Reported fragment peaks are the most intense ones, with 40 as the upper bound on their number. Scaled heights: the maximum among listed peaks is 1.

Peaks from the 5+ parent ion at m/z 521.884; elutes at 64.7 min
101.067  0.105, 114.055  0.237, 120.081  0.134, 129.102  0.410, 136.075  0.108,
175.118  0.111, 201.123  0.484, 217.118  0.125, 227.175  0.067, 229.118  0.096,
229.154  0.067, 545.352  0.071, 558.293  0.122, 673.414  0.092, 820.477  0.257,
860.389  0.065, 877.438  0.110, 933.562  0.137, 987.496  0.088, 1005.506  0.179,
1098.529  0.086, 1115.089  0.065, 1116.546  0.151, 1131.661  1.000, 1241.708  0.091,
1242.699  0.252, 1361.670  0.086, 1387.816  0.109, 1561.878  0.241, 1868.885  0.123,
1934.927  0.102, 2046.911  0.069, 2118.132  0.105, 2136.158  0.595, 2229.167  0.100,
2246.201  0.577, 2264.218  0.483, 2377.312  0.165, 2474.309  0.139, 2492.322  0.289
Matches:
  (ac)-ADIQTERAYQKQPTIFQNKKR (confidence 0.99)
Modifications: acetylation on the N-terminus
Chemical formula: C114H185N35O35
Theoretical neutral mass: 2604.3772 Da
Explained intensity: 70%
Bonds covered: 11 of 20
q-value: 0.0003
Matched peaks:
114.06: b(1)
120.08: imm(F)
136.08: imm(Y)
175.12: y(1)
201.12: DI-CO internal
229.12: DI internal
545.35: y(4)
673.41: y(5)
820.48: y(6)
933.56: y(7)
1131.66: y(9)
1241.71: y(10)-H2O
1242.70: y(10)-NH3
1387.82: y(11)
2118.13: y(17)-H2O
2136.16: y(17)
2246.20: y(18)-H2O
2264.22: y(18)
2377.31: y(19)
2474.31: y(20)-H2O
2492.32: y(20)

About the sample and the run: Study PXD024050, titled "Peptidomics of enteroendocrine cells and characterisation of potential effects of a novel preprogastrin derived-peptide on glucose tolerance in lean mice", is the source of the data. This sample is of Mus musculus origin. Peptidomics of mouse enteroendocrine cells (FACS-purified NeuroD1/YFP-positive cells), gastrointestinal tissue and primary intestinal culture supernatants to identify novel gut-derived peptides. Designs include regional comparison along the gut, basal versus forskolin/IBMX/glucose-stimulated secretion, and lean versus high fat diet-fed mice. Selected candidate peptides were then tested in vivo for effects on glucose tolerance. Data were acquired on peptides that had not been treated with a protease. The mass spectrometer used for acquisition was Q Exactive.